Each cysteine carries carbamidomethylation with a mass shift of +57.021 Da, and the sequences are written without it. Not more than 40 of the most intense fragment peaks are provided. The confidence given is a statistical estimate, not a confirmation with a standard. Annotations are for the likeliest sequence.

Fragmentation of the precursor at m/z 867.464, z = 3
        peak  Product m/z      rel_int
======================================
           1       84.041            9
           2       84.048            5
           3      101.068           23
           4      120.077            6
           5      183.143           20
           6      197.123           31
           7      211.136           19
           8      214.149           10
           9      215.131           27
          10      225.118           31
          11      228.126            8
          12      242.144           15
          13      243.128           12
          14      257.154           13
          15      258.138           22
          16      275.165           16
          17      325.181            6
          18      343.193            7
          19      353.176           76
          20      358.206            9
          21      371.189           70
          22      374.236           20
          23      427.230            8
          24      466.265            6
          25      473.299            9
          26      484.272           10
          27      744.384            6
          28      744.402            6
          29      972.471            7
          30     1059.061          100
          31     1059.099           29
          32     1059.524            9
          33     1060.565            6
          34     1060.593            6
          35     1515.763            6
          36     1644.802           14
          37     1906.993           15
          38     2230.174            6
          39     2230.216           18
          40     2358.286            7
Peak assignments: 275.165 (y2); 374.236 (y3); 473.299 (y4); 1906.993 (y16); 1059.061 (y18^2); 2230.174 (y19); 2358.286 (y20); 243.128 (b2); 371.189 (b3); 484.272 (b4); 258.138 (y2-NH3); 225.118 (b2-H2O); 353.176 (b3-H2O); 466.265 (b4-H2O); 343.193 (a3); 120.077 (Imm-F)
What it could be: {"ELQIPLFSVEAIRENMQEVVQK": 0.90}
Formula: C115H190N30O36S | Explained intensity: 57% | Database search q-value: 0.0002 | Residues whose order the peaks leave open: E1-L2, P5-L6, F7-E18, Q21-K22

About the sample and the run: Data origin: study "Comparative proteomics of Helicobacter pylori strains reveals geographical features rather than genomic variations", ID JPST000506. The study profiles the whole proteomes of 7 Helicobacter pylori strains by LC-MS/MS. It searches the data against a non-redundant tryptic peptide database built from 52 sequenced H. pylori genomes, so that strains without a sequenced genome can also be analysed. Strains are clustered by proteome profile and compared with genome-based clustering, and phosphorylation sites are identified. Proteolysis was carried out with trypsin.